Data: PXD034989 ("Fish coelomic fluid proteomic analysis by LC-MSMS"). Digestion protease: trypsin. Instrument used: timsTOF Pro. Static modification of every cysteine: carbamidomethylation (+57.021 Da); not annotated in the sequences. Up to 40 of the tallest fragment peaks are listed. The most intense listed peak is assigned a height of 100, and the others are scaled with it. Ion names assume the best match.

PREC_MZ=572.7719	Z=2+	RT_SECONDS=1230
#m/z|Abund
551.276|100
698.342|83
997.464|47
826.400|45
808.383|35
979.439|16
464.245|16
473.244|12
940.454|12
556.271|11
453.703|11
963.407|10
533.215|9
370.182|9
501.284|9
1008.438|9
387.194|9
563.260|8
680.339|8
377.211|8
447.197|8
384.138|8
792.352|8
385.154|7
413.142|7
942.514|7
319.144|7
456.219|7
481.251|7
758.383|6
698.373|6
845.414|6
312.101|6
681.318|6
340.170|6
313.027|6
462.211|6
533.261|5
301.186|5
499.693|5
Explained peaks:
y3 377.211
y4 464.245
y5 551.276
y6 698.342
y7 826.400
y8 940.454
y9 997.464
b3 319.144
b4 447.197
y5-H2O 533.261
y6-H2O 680.339
y6-NH3 681.318
y7-H2O 808.383
y8-NH3^2 462.211
Sequence: FGNQFSSTTR
Posterior probability: 99%
Lower-ranked matches: nothing close
Modified residues: none
Monoisotopic mass: 1143.5309 Da
Cleavages seen: 7 of 9
Stretches of unproven order: T8-R10